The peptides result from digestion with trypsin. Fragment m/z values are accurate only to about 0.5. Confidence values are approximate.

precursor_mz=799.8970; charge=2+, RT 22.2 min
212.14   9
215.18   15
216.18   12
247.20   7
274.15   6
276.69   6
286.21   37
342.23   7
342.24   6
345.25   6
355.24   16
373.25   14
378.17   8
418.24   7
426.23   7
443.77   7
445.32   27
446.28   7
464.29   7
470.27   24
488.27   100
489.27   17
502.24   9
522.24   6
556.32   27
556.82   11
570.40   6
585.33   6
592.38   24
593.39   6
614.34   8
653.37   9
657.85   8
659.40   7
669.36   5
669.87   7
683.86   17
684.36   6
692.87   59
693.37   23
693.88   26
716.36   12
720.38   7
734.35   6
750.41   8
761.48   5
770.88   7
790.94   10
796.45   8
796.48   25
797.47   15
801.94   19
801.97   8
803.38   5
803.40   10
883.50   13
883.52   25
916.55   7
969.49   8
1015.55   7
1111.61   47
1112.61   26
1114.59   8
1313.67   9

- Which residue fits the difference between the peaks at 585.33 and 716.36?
  gap=131.03; residue=methionine (M); residue mass=131.04

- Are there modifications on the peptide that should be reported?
  No modification to report.

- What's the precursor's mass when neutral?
  1597.779 Da = 2 × (m/z − 1.00728).

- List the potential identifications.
  TIASDPMSGFFGLQK (99%)

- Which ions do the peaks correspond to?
  215.18: b(2), 286.21: b(3), 345.25: a(4), 355.24: b(4)-H2O, 373.25: b(4), 445.32: y(4), 446.28: y(4) 13C, 470.27: b(5)-H2O, 488.27: b(5), 489.27: b(5) 13C, 556.32: y(10)++, 585.33: b(6), 592.38: y(5), 593.39: y(5) 13C, 683.86: y(13)-H2O++, 692.87: y(13)++, 716.36: b(7), 790.94: precursor-H2O++, 796.48: y(7), 797.47: y(7) 13C, 803.40: b(8), 883.52: y(8), 1111.61: y(10), 1112.61: y(10) 13C, 1313.67: y(12)

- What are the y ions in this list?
  y4, y5, y7, y8, y10, y12 and y13.

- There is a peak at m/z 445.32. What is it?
  The signal at m/z 445.32 is annotated y(4): the last 4 residues (GLQK), charge 1+.

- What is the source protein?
  Dolichol-phosphate mannosyltransferase (DPM1, P14020), residues 152 to 166.